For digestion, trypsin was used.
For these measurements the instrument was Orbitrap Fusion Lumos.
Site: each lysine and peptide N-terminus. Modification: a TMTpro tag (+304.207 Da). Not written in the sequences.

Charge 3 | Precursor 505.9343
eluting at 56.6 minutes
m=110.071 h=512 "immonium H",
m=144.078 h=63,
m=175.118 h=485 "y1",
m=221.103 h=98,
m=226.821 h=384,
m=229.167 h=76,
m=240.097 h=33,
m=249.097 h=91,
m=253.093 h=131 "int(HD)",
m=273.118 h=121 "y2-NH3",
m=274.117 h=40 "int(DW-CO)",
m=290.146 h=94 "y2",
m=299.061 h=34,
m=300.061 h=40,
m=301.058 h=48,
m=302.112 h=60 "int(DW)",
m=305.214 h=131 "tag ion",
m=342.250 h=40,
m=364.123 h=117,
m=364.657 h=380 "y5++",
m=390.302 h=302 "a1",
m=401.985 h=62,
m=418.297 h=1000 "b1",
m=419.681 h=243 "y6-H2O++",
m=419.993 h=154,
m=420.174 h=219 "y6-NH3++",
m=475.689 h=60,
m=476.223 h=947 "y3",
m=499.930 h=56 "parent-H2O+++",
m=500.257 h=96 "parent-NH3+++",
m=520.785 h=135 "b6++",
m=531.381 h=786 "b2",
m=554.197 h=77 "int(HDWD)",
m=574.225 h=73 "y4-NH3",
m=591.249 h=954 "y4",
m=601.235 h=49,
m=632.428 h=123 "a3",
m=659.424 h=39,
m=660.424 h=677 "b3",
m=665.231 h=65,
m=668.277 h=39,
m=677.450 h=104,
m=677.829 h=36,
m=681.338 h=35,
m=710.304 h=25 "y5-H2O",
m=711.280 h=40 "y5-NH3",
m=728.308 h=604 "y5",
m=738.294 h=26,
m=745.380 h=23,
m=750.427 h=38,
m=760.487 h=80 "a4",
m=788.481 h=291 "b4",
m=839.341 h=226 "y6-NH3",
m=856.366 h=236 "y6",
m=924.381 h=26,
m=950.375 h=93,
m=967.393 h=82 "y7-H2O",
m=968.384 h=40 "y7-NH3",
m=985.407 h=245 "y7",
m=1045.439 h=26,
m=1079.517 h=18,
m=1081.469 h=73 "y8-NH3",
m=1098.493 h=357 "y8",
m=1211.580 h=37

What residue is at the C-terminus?
R, arginine.

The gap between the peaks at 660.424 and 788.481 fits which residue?
Observed 128.057, residue mass 128.059, matched to glutamine (Q).

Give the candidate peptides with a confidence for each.
ILEQHDWDR [99%]

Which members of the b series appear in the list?
b1, b2, b3, b4 and b6.

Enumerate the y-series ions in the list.
y1, y2, y3, y4, y5, y6, y7 and y8.

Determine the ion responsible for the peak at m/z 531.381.
The identity of the m/z 531.381 peak is b2: the first 2 residues (IL), charge 1+.

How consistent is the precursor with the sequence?
m/z calculated: 505.9340. Resulting error: +0.6 ppm.